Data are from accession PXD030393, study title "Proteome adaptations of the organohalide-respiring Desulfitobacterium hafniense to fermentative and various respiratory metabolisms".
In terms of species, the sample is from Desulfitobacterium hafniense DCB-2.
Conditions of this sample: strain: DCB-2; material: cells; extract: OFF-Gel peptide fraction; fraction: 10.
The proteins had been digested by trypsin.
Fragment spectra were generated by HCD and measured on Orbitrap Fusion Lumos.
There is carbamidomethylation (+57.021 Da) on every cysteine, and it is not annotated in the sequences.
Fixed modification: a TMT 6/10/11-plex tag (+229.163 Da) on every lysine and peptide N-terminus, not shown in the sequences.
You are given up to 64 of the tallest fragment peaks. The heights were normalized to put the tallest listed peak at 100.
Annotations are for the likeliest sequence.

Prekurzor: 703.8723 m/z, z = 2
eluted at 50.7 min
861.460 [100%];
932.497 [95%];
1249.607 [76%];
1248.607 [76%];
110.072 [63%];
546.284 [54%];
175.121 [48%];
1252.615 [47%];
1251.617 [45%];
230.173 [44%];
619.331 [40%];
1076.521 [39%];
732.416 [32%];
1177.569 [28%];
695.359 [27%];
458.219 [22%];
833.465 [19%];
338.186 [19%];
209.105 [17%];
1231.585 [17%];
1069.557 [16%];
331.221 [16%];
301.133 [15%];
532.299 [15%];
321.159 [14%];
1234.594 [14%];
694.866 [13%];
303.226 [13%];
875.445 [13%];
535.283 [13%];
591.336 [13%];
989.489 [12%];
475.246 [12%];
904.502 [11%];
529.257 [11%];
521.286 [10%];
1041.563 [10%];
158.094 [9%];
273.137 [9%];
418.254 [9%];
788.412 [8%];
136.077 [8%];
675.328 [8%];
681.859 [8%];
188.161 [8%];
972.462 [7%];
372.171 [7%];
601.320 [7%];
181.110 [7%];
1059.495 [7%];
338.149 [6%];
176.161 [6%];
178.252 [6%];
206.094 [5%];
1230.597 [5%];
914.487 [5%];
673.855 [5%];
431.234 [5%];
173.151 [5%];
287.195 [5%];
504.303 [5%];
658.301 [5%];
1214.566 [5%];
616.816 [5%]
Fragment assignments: 110.072 is imm H, 136.077 is imm Y, 158.094 is y1-NH3+, 175.121 is y1+, 181.110 is internal-AH-CO, 209.105 is internal-AH, 230.173 is cleaved tag, 273.137 is internal-HY-CO, 301.133 is internal-HY, 303.226 is a1+, 321.159 is y2-NH3+, 331.221 is b1+, 338.149 is internal-EAH, 338.186 is y2+, 372.171 is internal-AHY, 418.254 is b2+, 458.219 is y3-NH3+, 475.246 is y3+, 504.303 is a3+, 529.257 is y4-NH3+, 532.299 is b3+, 535.283 is b8++, 546.284 is y4+, 591.336 is a4+, 601.320 is b4-H2O+, 616.816 is b9++, 619.331 is b4+, 658.301 is y5-NH3+, 675.328 is y5+, 694.866 is p-H2O++, 695.359 is p-NH3++, 732.416 is b5+, 788.412 is y6+, 833.465 is a6+, 861.460 is b6+, 875.445 is y7+, 904.502 is a7+, 914.487 is b7-H2O+, 932.497 is b7+, 972.462 is y8-NH3+, 989.489 is y8+, 1041.563 is a8+, 1059.495 is y9-NH3+, 1069.557 is b8+, 1076.521 is y9+
ID: TSNSLEAHYR (0.99)
Explained intensity: 71%; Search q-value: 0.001